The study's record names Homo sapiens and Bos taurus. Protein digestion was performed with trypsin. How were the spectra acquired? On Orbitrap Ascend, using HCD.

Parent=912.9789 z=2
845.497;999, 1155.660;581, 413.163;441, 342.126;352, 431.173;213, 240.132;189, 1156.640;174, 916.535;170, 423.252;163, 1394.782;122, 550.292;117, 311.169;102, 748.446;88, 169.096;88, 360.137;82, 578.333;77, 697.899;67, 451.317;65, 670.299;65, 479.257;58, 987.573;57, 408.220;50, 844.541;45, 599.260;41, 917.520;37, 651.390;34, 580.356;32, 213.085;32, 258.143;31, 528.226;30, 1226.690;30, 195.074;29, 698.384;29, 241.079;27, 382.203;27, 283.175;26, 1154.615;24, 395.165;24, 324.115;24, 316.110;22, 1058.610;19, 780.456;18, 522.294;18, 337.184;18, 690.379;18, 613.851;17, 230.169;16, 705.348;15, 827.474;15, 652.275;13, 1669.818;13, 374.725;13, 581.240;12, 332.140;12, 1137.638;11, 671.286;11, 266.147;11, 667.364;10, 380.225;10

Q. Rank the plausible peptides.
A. (+42.01)-SETAPAAPAAAPPAEK(+304.21)
Confidence in the match: 0.99

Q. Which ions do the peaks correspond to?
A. y5 845.497, y9 1155.660, b4-H2O 413.163, b3-H2O 342.126, b4 431.173, APA internal 240.132, y6 916.535, y12 1394.782, APAA internal 311.169, y4 748.446, AP internal 169.096, b3 360.137, y9++ 578.333, y12++ 697.899, y1 451.317, b7 670.299, PAAPAA internal 479.257, y7 987.573, PAAPA internal 408.220, b6 599.260, y3 651.390, y2 580.356, b5 528.226, y10 1226.690, b2-H2O 241.079, y8 1058.610, PAAP internal 337.184, y10++ 613.851, a3 332.140, y9-H2O 1137.638, APP internal 266.147